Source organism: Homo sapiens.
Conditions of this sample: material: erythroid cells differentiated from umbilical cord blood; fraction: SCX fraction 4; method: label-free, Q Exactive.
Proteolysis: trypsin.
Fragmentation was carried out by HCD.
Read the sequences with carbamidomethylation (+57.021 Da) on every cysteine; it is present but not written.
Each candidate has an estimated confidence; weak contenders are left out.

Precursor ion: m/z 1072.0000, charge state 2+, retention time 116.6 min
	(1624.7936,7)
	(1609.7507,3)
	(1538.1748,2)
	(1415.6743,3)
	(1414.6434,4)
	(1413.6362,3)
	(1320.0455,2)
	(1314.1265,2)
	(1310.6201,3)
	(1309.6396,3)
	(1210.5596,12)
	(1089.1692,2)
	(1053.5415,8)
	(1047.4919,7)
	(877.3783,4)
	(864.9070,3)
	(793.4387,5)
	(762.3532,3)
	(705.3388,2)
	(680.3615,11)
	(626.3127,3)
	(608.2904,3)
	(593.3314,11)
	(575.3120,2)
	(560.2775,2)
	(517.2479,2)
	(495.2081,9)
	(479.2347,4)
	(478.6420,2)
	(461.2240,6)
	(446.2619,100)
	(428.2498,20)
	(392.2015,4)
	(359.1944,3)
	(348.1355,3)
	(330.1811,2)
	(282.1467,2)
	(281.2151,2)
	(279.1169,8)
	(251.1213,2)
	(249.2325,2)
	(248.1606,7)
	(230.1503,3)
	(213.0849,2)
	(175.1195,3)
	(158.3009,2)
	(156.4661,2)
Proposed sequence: ETFGVNNAVYGIDAMNPSSR via the M+1 peak (60%) or ETFGVNN[Deamidated]AVYGIDAMNPSSR (15%) or ETFGVN[Deamidated]NAVYGIDAMNPSSR (10%)
Protein: Eukaryotic translation initiation factor 3 subunit J (EIF3J, O75822); Taxon: Homo sapiens; Precursor neutral mass: 2141.985 Da (M+1 peak)
Fragment assignments (top candidate): 1210.5596 = y11, 1047.4919 = y10, 877.3783 = y8, 762.3532 = b7, 1309.6396 = y12, 175.1195 = y1, 560.2775 = y5, 213.0849 = b2-18